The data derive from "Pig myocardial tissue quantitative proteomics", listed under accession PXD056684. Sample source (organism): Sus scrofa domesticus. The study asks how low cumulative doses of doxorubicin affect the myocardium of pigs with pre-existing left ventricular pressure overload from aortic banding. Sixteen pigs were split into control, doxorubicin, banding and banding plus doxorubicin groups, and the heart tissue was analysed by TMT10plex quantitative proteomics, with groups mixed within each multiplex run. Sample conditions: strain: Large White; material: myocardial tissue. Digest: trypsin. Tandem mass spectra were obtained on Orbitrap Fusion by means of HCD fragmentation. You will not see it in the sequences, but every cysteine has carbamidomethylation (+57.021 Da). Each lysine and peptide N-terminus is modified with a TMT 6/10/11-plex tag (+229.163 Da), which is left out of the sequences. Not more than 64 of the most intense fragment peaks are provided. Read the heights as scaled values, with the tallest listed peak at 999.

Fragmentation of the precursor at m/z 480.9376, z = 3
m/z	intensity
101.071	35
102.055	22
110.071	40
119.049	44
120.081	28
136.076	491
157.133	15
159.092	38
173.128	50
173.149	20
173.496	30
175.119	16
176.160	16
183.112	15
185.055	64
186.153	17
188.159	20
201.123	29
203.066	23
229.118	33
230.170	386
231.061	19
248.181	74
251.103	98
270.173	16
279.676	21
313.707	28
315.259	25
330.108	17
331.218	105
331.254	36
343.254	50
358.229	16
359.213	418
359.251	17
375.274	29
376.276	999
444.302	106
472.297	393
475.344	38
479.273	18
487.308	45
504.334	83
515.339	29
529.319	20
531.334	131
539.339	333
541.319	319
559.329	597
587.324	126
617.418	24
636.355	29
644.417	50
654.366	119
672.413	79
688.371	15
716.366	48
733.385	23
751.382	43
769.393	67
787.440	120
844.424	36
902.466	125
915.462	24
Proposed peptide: ELSLDDYK, probability 99%
Modified residues: only the fixed ones | Monoisotopic mass: 1439.7914 Da | Precursor error: -0.3 ppm | Observed mass: 1439.791 Da | Stretches of unproven order: none
Fragment assignments: 376.276 is y1; 539.339 is y2; 270.173 is y2(2+); 654.366 is y3; 769.393 is y4; 359.213 is b1; 472.297 is b2; 559.329 is b3; 672.413 is b4; 787.440 is b5; 902.466 is b6; 359.251 is y1-NH3; 636.355 is y3-H2O; 751.382 is y4-H2O; 541.319 is b3-H2O; 331.218 is a1; 444.302 is a2; 531.334 is a3; 644.417 is a4; 173.128 is int(LS-CO); 183.112 is int(LS-H2O); 201.123 is int(LS); 203.066 is int(DD-CO); 229.118 is int(LD); 231.061 is int(DD); 102.055 is Imm-E; 136.076 is Imm-Y; 230.170 is tag ion
Looks chimeric with: IEDEQALGSQLQK/4 at m/z 480.02, with 504.334 is y2; 587.324 is b3; 617.418 is y3; 716.366 is b4; 844.424 is b5; 915.462 is b6